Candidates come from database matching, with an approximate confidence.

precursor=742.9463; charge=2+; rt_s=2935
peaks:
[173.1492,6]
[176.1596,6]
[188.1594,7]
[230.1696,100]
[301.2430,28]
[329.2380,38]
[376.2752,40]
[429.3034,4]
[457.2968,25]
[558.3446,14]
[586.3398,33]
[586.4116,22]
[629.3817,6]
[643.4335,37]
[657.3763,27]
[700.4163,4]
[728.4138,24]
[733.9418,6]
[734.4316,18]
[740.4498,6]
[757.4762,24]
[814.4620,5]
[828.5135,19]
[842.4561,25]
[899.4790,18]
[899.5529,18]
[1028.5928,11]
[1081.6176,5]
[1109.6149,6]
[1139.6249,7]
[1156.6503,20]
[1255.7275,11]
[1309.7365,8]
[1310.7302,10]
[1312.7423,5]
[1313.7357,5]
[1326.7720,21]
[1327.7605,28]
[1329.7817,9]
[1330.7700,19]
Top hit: [TMT6plex]-VQEAANGPLK[TMT6plex]
Assignment confidence: very high, 99%
Chemical formula: C60[13C]8H115N15[15N]2O19 | Precursor error: +1.1 ppm | Explained intensity: 81% | Backbone bonds with an ion: 8 of 9 | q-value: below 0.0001 | Residues the ladder does not order: P8-L9
Identified fragments:
- intact tag, 230.1696
- a1, 301.2430
- b1, 329.2380
- y1, 376.2752
- a2, 429.3034
- b2, 457.2968
- a3, 558.3446
- b3, 586.3398
- y3, 586.4116
- a4, 629.3817
- y4, 643.4335
- b4, 657.3763
- a5, 700.4163
- b5, 728.4138
- precursor-H2O 2+, 733.9418
- precursor-NH3 2+, 734.4316
- y5-NH3, 740.4498
- y5, 757.4762
- a6, 814.4620
- y6, 828.5135
- b6, 842.4561
- b7, 899.4790
- y7, 899.5529
- y8, 1028.5928
- a9, 1081.6176
- b9, 1109.6149
- y9-NH3, 1139.6249
- y9, 1156.6503

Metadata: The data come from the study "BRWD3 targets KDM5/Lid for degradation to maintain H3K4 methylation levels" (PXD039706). Organism of origin: Drosophila melanogaster. Recorded for this sample: material: embryos; time: 18-24 h after egg laying; extract: anti-HA immunoprecipitation; mixed conditions: BRWD3-HA IP and Oregon-R control IP, 3 replicates each. The peptides come from proteins digested with trypsin. Fragmentation was carried out by HCD, with Orbitrap Fusion as the instrument.